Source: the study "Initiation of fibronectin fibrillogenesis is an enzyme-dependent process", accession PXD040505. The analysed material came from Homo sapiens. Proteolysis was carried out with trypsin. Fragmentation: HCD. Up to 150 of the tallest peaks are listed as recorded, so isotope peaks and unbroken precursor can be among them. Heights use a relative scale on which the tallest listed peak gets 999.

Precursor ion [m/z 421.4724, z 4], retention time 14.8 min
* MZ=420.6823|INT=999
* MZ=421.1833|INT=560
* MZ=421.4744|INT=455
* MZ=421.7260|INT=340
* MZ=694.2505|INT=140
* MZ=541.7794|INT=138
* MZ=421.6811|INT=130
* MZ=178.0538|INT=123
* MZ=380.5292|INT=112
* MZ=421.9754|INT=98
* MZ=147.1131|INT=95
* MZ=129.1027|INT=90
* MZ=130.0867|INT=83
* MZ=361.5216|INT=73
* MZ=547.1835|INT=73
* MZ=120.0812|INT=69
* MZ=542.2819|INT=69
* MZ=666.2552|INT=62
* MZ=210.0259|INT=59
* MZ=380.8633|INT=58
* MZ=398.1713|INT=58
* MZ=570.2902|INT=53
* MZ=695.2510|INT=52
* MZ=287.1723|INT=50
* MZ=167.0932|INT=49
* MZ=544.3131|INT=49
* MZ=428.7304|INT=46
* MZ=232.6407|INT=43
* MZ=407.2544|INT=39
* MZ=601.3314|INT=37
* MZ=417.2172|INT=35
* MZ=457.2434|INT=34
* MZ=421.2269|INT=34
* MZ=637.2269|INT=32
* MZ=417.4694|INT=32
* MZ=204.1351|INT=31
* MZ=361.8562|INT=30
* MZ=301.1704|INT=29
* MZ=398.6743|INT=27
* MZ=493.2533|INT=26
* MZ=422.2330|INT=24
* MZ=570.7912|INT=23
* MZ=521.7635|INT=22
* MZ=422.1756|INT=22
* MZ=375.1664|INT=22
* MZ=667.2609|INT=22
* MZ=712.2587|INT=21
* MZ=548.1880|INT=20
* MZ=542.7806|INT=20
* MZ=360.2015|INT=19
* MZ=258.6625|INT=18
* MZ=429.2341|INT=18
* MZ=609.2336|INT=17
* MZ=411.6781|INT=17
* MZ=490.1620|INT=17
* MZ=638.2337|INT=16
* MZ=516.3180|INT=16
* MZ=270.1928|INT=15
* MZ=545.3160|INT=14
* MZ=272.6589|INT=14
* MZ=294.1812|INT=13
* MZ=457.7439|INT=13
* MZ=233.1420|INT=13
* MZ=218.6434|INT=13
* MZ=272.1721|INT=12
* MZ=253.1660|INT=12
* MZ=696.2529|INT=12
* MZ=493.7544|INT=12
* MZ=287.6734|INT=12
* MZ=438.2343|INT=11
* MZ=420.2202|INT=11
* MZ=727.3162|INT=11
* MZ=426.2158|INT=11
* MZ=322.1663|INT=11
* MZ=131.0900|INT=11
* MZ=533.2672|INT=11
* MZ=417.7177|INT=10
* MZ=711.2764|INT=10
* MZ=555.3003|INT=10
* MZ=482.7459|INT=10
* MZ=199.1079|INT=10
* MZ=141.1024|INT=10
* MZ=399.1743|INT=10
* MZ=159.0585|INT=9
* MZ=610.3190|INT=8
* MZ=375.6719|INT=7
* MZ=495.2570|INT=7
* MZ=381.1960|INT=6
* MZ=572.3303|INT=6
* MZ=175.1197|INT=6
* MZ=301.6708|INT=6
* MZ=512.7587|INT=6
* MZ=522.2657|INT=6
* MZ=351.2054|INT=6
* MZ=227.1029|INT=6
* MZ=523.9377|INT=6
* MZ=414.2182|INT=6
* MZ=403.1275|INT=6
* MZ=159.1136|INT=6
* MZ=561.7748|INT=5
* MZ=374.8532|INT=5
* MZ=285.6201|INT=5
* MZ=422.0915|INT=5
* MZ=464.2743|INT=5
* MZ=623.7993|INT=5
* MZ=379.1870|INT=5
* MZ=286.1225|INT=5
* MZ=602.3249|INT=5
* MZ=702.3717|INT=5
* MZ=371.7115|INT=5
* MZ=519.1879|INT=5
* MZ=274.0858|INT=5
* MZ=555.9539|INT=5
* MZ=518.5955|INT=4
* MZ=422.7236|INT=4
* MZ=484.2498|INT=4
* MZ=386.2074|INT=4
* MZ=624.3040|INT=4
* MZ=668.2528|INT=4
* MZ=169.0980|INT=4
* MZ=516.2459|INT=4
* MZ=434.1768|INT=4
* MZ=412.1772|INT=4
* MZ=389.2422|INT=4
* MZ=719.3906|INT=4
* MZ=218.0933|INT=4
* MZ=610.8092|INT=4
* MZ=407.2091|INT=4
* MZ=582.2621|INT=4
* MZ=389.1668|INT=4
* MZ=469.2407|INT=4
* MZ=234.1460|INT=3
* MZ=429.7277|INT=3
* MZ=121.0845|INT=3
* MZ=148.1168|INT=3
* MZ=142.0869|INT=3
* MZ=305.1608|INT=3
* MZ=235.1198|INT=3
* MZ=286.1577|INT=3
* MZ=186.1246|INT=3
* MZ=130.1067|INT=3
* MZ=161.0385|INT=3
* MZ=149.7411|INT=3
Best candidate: IRHH[+57.0215]PEHFSGRPR
Est. probability: 35%
Competing matches: IRH[+57.0215]HPEHFSGRPR, 35%; IRHHPE[+57.0215]HFSGRPR, 10%; IRHHPEH[+57.0215]FSGRPR, 5%
From protein: Fibronectin (FN1, P02751); Residues: 1481-1493; Precursor neutral mass: 1681.860 Da
Peaks accounted for (best match):
| m/z | ion |
|---|---|
| 120.0812 | F immonium |
| 121.0845 | F immonium iso1 |
| 175.1197 | y1 |
| 253.1660 | b2-NH3 |
| 270.1928 | b2 |
| 272.1721 | y2 |
| 286.1577 | y7+++ |
| 301.1704 | b4++ |
| 301.6708 | b4++ iso1 |
| 322.1663 | b7+++ |
| 360.2015 | y6++ |
| 361.5216 | y9+++ |
| 361.8562 | y9+++ iso1 |
| 389.2422 | b3-H2O |
| 407.2544 | b3 |
| 414.2182 | b6++ |
| 417.2172 | p-NH3++++ |
| 417.4694 | p-NH3++++ iso1 |
| 417.7177 | p-NH3++++ iso2 |
| 421.1833 | int. H[+57.0215]PE |
| 421.4744 | p++++ |
| 421.7260 | p++++ iso1 |
| 421.9754 | p++++ iso2 |
| 426.2158 | y10+++ |
| 428.7304 | y7++ |
| 429.2341 | y7++ iso1 |
| 482.7459 | b7++ |
| 484.2498 | y8-H2O++ |
| 493.2533 | y8++ |
| 493.7544 | y8++ iso1 |
| 523.9377 | y12+++ |
| 533.2672 | y9-NH3++ |
| 541.7794 | y9++ |
| 542.2819 | y9++ iso1 |
| 542.7806 | y9++ iso2 |
| 555.3003 | y5-NH3 |
| 572.3303 | y5 |
| 601.3314 | b4 |
| 702.3717 | y6-NH3 |
| 719.3906 | y6 |